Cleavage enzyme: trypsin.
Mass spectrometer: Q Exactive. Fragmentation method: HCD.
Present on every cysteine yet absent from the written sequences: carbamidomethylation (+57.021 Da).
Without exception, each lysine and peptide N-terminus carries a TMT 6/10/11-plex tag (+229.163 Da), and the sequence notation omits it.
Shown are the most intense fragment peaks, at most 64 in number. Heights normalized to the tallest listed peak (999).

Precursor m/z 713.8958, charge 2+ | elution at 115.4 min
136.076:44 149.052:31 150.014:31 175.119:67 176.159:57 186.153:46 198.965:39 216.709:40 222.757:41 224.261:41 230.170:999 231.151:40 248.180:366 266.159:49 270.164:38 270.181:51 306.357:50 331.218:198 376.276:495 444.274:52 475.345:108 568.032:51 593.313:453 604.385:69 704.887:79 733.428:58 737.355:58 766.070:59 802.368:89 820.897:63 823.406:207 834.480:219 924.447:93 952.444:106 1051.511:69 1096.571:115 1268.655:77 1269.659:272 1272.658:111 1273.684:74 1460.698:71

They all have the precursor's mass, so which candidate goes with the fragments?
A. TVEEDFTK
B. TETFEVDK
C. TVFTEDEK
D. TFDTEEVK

Option D, TFDTEEVK. The matched b and y ions number 4 for A, 4 for B, 4 for C and 11 for D.

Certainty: 99%
Assignments: y1 = 376.28, y2 = 475.35, y3 = 604.39, y4 = 733.43, y5 = 834.48, y7 = 1096.57, b1 = 331.22, b3 = 593.31, b5 = 823.41, b6 = 952.44, b7 = 1051.51, a6 = 924.45, prec-H2O^2 = 704.89, tag ion = 230.17